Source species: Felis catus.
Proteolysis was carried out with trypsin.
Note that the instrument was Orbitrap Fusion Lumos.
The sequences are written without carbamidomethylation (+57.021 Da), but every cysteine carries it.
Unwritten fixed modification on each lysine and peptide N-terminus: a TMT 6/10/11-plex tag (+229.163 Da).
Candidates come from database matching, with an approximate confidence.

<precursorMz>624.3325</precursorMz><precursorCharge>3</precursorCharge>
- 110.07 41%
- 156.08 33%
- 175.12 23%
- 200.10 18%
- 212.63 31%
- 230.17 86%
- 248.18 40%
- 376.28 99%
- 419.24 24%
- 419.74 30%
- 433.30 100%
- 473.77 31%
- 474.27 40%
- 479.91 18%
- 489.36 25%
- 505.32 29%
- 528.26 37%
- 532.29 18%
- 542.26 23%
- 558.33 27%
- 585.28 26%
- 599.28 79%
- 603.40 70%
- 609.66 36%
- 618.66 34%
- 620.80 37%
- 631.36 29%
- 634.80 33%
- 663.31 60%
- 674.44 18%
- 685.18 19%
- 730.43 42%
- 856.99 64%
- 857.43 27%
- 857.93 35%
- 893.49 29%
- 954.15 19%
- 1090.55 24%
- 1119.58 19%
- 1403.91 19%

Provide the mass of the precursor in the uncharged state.
The value is 1869.976 Da, the product of (m/z − 1.00728) and 3.

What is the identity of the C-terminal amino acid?
The residue is lysine (K).

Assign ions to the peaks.
y1 = 376.28; y2 = 433.30; y4 = 603.40; y5 = 674.44; b7²⁺ = 542.26; b8²⁺ = 599.28; b9²⁺ = 634.80; b10²⁺ = 663.31; parent-NH3³⁺ = 618.66; whole tag = 230.17

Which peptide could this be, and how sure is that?
DRGTYTCNAGIGK
P(correct): 0.99

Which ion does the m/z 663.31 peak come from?
m/z 663.31 is identified as b10²⁺, representing the first 10 residues (DRGTYTCNAG), charge 2+.

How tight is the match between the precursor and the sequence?
Since the calculated m/z is 624.3330, the error works out to -0.9 ppm.